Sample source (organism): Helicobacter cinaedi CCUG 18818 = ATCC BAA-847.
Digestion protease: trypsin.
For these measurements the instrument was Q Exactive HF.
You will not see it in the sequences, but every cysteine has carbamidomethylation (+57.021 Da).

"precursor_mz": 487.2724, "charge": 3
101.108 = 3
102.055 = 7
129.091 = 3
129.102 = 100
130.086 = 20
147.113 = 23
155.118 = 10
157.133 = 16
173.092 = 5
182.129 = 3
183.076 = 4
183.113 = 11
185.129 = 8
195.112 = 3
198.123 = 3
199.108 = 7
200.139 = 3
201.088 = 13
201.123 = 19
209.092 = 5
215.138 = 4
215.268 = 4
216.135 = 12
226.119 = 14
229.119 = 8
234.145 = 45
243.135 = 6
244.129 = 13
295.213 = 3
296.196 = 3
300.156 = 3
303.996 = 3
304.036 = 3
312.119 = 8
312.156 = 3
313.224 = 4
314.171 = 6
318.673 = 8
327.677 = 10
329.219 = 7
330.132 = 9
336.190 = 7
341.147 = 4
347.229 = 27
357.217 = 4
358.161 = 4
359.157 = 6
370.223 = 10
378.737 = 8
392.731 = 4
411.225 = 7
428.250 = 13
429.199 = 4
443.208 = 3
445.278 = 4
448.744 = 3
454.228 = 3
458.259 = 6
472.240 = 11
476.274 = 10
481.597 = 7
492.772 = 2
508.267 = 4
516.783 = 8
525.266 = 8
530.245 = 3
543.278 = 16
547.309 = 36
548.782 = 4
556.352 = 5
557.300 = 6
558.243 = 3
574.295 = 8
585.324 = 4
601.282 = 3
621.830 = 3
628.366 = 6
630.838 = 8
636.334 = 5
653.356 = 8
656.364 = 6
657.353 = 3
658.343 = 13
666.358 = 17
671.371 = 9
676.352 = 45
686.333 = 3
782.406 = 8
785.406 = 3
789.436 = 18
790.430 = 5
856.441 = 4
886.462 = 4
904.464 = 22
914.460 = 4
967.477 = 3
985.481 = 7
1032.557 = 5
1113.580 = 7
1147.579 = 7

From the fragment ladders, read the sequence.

The precursor has m/z 487.2724 and charge 3+, which gives a neutral mass of 1458.795 Da.

y series (read from the C-terminus; start 19.018, water plus a proton):
y1 147.113: +128.095 = K
y2 234.145: +87.032 = S
y3 347.229: +113.084 = L/I
y4 476.274: +129.045 = E
y5 547.309: +71.035 = A
y6 676.352: +129.043 = E
y7 789.436: +113.084 = L/I
y8 904.464: +115.028 = D
y9 1032.557: +128.093 = K
y10 1147.579: +115.022 = D
Between the last y ion and the whole peptide (MH+): 312.22 = a gap of unknown composition

b series read N-terminus first; origin at a proton (1.007):
b2 200.139: +199.132 = a mass that would fit A + K
b3 313.224: +113.085 = L/I
b4 428.250: +115.026 = D
b5 556.352: +128.102 = K
b6 671.371: +115.019 = D
b? 1113.580: +442.209 = a gap of unknown composition
Subtract the last b ion from the whole peptide (MH+, less water): 328.21 = a gap of unknown composition

Reading, N- to C-terminus: (199.132 Da)LDKDLEAELSK (unresolved stretches are given as masses). Mass does not tell L from I, so L stands for either.

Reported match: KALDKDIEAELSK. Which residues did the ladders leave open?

KA accounts for the 199.132 gap (calc. 199.132).
Whole peptide: calculated 1458.793 Da, measured 1458.795.

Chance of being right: 0.99
Assignments:
147.113 → y1
234.145 → y2
347.229 → y3
476.274 → y4
547.309 → y5
676.352 → y6
789.436 → y7
904.464 → y8
1032.557 → y9
516.783 → y9++
1147.579 → y10
574.295 → y10++
630.838 → y11++
666.358 → y12++
200.139 → b2
313.224 → b3
428.250 → b4
556.352 → b5
671.371 → b6
336.190 → b6++
392.731 → b7++
492.772 → b9++
1113.580 → b10
657.353 → b12++
129.102 → y1-H2O
130.086 → y1-NH3
216.135 → y2-H2O
329.219 → y3-H2O
458.259 → y4-H2O
658.343 → y6-H2O
508.267 → y9-NH3++
621.830 → y11-H2O++
182.129 → b2-H2O
183.113 → b2-NH3
295.213 → b3-H2O
296.196 → b3-NH3
411.225 → b4-NH3
653.356 → b6-H2O
327.677 → b6-NH3++
448.744 → b8-NH3++
548.782 → b10-NH3++
101.108 → a1
481.597 → p-NH3+++
157.133 → internal AL-CO
173.092 → internal EA-CO
183.076 → internal EA-H2O
185.129 → internal AL
201.088 → internal EA
201.123 → internal LS
215.138 → internal IE-CO
229.119 → internal LD
243.135 → internal IE
244.129 → internal DK
300.156 → internal ALD
312.119 → internal EAE-H2O
314.171 → internal IEA
330.132 → internal EAE
358.161 → internal DIE
359.157 → internal DKD
429.199 → internal DIEA
472.240 → internal LDKD
102.055 → imm E